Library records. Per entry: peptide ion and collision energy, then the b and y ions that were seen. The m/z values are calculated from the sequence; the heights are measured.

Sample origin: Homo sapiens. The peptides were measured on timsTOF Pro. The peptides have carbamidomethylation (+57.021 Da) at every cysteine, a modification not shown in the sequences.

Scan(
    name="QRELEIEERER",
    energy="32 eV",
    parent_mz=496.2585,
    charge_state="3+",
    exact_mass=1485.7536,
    data={
    285.17: (852, "b2"),
    295.16: (999, "y4++"),
    304.16: (676, "y2"),
    414.21: (933, "b3"),
    416.22: (735, "y6++"),
    480.74: (683, "y7++"),
    537.28: (749, "y8++"),
    589.31: (389, "y4"),
    592.31: (323, "b9++"),
    601.80: (389, "y9++"),
    656.34: (713, "b5"),
    656.83: (448, "b10++"),
    831.43: (66, "y6"),
    898.46: (588, "b7")
}
)

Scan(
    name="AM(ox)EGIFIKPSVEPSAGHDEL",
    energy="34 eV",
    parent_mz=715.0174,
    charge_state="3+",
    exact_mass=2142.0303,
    data={
    570.25: (747, "y5"),
    619.29: (999, "y12++"),
    665.30: (690, "b6"),
    683.34: (739, "y13++"),
    728.32: (674, "y7"),
    739.88: (828, "y14++"),
    825.37: (357, "y8"),
    898.46: (601, "y17++"),
    954.42: (309, "y9"),
    962.99: (991, "y18++"),
    1140.52: (430, "y11"),
    1318.67: (601, "b12")
}
)

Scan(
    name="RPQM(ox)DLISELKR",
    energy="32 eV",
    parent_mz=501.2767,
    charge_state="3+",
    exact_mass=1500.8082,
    data={
    303.21: (427, "y2"),
    379.19: (724, "b6++"),
    382.22: (640, "b3"),
    416.30: (999, "y3"),
    545.34: (557, "y4"),
    632.37: (884, "y5"),
    644.28: (496, "b5"),
    745.46: (442, "y6"),
    757.37: (435, "b6"),
    870.45: (450, "b7")
}
)

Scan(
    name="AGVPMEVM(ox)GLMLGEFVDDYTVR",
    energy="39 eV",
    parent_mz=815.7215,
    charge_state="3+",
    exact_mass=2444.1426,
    data={
    538.30: (999, "y4"),
    653.33: (370, "y5"),
    768.35: (524, "y6"),
    867.42: (370, "y7"),
    1001.48: (250, "b10"),
    1014.49: (628, "y8"),
    1132.52: (153, "b11"),
    1143.53: (411, "y9"),
    1200.55: (564, "y10")
}
)

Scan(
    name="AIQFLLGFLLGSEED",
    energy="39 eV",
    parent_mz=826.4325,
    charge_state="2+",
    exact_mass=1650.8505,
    data={
    313.19: (700, "b3"),
    392.13: (999, "y3"),
    460.26: (452, "b4"),
    536.18: (566, "y5"),
    649.27: (471, "y6"),
    686.42: (732, "b6"),
    743.45: (375, "b7"),
    762.35: (929, "y7"),
    890.51: (255, "b8"),
    966.44: (535, "y9"),
    1003.60: (235, "b9"),
    1079.53: (261, "y10"),
    1116.68: (280, "b10"),
    1192.61: (204, "y11")
}
)

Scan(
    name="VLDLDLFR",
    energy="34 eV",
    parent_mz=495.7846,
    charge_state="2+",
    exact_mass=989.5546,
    data={
    322.19: (34, "y2"),
    328.19: (224, "b3"),
    435.27: (300, "y3"),
    550.30: (142, "y4"),
    663.38: (514, "y5"),
    778.41: (999, "y6"),
    891.49: (200, "y7")
}
)

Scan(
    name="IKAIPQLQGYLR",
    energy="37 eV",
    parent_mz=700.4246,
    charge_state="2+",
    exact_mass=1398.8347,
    data={
    313.22: (478, "b3"),
    426.31: (535, "b4"),
    636.35: (535, "y5"),
    749.43: (350, "y6"),
    877.49: (250, "y7"),
    974.54: (999, "y8"),
    1112.65: (442, "b10"),
    1158.66: (285, "y10")
}
)

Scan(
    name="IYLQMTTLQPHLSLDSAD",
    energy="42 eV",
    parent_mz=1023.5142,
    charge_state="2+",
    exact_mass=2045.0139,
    data={
    518.30: (999, "b4"),
    607.26: (864, "y6"),
    649.34: (749, "b5"),
    720.34: (843, "y7"),
    851.43: (94, "b7"),
    857.40: (260, "y8"),
    954.45: (281, "y9"),
    964.52: (635, "b8"),
    1082.51: (603, "y10"),
    1092.58: (541, "b9"),
    1195.60: (739, "y11")
}
)

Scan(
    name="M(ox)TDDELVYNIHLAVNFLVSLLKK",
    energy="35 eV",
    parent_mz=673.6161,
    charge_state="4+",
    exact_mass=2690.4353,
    data={
    275.21: (999, "y2"),
    588.41: (357, "y5"),
    608.19: (948, "b5"),
    687.48: (816, "y6"),
    766.36: (622, "b13++"),
    815.89: (816, "b14++"),
    820.34: (214, "b7"),
    855.03: (938, "y15++"),
    1061.67: (449, "y9")
}
)

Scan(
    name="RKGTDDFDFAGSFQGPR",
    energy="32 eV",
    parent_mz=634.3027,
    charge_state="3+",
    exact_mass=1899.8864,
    data={
    272.17: (618, "y2"),
    457.25: (991, "y4"),
    468.21: (999, "b8++"),
    558.30: (694, "b5"),
    604.32: (576, "y5"),
    605.78: (229, "b11++"),
    673.33: (660, "b6"),
    691.35: (364, "y6"),
    748.37: (313, "y7"),
    819.41: (728, "y8"),
    820.39: (169, "b7"),
    935.42: (500, "b8"),
    966.48: (449, "y9"),
    1081.51: (474, "y10")
}
)

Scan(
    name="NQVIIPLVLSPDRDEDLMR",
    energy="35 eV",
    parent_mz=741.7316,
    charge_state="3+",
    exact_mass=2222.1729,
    data={
    243.11: (814, "b2"),
    306.16: (962, "y2"),
    342.18: (934, "b3"),
    419.24: (574, "y3"),
    455.26: (703, "b4"),
    467.72: (999, "y7++"),
    663.31: (805, "y5"),
    673.82: (703, "y11++"),
    779.90: (934, "y13++"),
    828.42: (657, "y14++"),
    884.97: (675, "y15++"),
    934.44: (574, "y7"),
    941.51: (879, "y16++"),
    959.52: (805, "b17++"),
    991.04: (925, "y17++"),
    1445.71: (83, "y12")
}
)